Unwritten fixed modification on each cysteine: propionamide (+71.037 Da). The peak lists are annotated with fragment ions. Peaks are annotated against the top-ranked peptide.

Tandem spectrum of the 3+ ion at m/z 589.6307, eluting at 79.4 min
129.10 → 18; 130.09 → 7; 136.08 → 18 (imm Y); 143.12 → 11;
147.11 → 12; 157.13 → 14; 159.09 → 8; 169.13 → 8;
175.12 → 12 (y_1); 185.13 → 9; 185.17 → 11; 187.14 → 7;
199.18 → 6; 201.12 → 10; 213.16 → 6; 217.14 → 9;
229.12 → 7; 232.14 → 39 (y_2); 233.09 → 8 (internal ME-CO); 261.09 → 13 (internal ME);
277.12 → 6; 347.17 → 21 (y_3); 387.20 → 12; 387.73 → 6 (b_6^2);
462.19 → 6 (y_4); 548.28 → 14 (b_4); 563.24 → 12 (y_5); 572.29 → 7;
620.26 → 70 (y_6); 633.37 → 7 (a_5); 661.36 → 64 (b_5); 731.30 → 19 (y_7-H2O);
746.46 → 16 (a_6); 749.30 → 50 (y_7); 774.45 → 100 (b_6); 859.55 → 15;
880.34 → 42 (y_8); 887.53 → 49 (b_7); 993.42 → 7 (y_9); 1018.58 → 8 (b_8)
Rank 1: RDYLLLLMEGTDDGR, 99%
Mods: none | Chemical formula: C75H123N21O26S | Monoisotopic mass: 1765.8669 Da | Mass error: +1.9 ppm | Share of listed intensity explained: 76% | Backbone bonds with an ion: 11 of 14 | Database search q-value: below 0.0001 | Protein match: Adipocyte plasma membrane-associated protein (APMAP, Q3T0E5) | Location: 223-237 | Species: Bos taurus | Stretches of unproven order: R1-L4

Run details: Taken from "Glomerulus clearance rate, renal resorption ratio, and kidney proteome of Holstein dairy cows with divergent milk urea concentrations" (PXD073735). The sample was obtained from Bos taurus. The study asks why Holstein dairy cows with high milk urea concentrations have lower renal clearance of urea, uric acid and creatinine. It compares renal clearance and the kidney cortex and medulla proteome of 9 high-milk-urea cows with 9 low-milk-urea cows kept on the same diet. Experimental condition: strain: German Holstein; material: kidney cortex and medulla; medium: total mixed ration, 15% crude protein. Digested with trypsin. Acquisition instrument: Q Exactive HF.